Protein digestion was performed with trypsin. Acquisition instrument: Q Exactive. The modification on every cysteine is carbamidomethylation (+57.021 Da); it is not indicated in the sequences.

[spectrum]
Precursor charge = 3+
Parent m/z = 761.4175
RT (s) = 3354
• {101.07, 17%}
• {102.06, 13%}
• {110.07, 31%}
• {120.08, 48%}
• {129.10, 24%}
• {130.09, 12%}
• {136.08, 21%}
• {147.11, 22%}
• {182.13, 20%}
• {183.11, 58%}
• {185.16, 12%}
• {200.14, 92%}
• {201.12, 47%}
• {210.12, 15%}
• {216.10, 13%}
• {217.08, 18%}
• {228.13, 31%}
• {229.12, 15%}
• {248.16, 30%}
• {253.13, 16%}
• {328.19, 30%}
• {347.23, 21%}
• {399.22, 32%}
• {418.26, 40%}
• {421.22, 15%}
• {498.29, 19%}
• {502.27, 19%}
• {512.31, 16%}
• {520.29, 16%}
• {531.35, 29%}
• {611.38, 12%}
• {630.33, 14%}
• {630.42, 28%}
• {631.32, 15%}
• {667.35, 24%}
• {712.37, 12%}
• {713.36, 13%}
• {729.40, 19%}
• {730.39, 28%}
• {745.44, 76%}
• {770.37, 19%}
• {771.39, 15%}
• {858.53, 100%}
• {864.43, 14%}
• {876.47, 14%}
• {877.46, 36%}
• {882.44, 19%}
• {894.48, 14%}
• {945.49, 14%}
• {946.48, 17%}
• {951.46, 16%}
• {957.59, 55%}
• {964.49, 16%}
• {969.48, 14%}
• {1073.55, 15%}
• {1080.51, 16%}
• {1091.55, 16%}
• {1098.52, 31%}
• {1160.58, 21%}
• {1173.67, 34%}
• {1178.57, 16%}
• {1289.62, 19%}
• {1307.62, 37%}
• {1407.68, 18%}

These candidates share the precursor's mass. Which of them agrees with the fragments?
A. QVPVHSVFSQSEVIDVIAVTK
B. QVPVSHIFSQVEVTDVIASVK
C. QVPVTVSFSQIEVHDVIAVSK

The answer is A. How many b and y ions does each candidate match? 12 for A, 2 for B and 4 for C.

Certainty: very strong
Peak assignments: 101.07 is a1; 102.06 is immonium E; 110.07 is immonium H; 120.08 is immonium F; 129.10 is y1-H2O; 130.09 is y1-NH3; 147.11 is y1; 200.14 is a2; 201.12 is y4-NH3(2+); 210.12 is b2-H2O; 216.10 is int(SQ); 217.08 is int(SE); 228.13 is b2; 229.12 is int(EV); 248.16 is y2; 328.19 is int(VID); 347.23 is y3; 399.22 is int(DVIA); 418.26 is y4; 421.22 is int(PVHS); 520.29 is int(PVHSV); 531.35 is y5; 630.33 is b6-H2O; 630.42 is y6; 631.32 is b6-NH3; 667.35 is int(PVHSVF); 729.40 is b7-H2O; 730.39 is b7-NH3; 745.44 is y7; 858.53 is y8; 877.46 is b8-NH3; 894.48 is b8; 957.59 is y9; 964.49 is b9-NH3; 1091.55 is b10-H2O; 1173.67 is y11; 1307.62 is b12-H2O; 1407.68 is b13-NH3